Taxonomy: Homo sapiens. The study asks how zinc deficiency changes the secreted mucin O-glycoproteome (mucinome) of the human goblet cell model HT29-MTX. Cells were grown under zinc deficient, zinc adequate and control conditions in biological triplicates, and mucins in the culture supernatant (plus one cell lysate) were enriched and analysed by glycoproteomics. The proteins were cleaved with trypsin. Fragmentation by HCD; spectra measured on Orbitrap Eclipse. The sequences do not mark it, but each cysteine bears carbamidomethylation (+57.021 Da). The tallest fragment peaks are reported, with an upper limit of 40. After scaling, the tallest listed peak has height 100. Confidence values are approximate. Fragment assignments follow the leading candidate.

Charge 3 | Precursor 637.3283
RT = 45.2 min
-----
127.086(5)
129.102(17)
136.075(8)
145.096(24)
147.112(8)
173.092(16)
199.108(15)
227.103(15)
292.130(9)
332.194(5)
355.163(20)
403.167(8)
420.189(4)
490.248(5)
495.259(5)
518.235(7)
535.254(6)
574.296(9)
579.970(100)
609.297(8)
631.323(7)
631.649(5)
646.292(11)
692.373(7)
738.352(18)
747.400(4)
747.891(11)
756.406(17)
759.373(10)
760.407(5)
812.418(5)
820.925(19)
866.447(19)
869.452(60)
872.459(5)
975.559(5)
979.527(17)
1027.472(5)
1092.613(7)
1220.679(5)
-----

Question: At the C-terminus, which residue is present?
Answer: Lysine (K).

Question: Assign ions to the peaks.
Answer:
147.112,y1 +K
332.194,y3 +GQ
495.259,y4 +Y
609.297,y5 +N
738.352,y6 +E
866.447,y7 +K
979.527,y8 +L
1092.613,y9 +I
1220.679,y10 +Q
692.373,y11 2+ +Y
756.406,y12 2+ +Q
820.925,y13 2+ +E
869.452,y14 2+ +P
579.970,y14 3+
173.092,b2 +AT
129.102,y1-H2O
747.400,y12-H2O 2+
747.891,y12-NH3 2+
812.418,y13-NH3 2+
145.096,a2
631.323,prec-H2O 3+
631.649,prec-NH3 3+
199.108,internal-TP
227.103,internal-PE
292.130,internal-QY
355.163,internal-PEQ
420.189,internal-QYQ
535.254,internal-KENY
646.292,internal-PEQYQ
759.373,internal-PEQYQI
136.075,imm(Y)

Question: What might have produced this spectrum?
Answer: ATPEQYQILKENYGQK (confidence 0.99)